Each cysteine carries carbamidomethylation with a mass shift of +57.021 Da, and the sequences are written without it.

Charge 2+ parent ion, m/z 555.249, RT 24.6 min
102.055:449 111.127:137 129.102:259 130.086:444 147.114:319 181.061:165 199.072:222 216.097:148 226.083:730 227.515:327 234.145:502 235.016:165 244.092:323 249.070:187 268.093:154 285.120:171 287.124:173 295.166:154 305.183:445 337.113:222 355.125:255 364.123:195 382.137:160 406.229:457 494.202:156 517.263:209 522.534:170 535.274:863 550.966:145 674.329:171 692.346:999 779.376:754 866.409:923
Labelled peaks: 147.114 (y(1) +K) | 234.145 (y(2) +S) | 305.183 (y(3) +A) | 406.229 (y(4) +T) | 692.346 (y(6) +E(+14.02)E(+14.02)) | 779.376 (y(7) +S) | 866.409 (y(8) +S) | 244.092 (b(2) +EN) | 129.102 (y(1)-H2O) | 130.086 (y(1)-NH3) | 674.329 (y(6)-H2O) | 226.083 (b(2)-H2O) | 102.055 (a(1)) | 216.097 (a(2)) | 287.124 (internal E(+14.02)E(+14.02))
Rank 1: ENSSE(+14.02)E(+14.02)TASK
ID confidence: good, 90%
Molecular formula: C43H72N12O22
Calculated mass: 1108.4884 Da
Explained intensity: 64%
Cleavages seen: 7 of 9
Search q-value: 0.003
Protein: Dihydrolipoyllysine-residue succinyltransferase component of 2-oxoglutarate dehydrogenase complex, mitochondrial (KGD2, P19262)
Position in protein: 178-187
Taxon: Saccharomyces cerevisiae
Order taken from the database: E1-N2

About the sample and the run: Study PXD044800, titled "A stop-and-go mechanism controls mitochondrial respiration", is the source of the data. This one is from Saccharomyces cerevisiae. Proteolysis was carried out with trypsin. Acquisition was done on Orbitrap Exploris 480.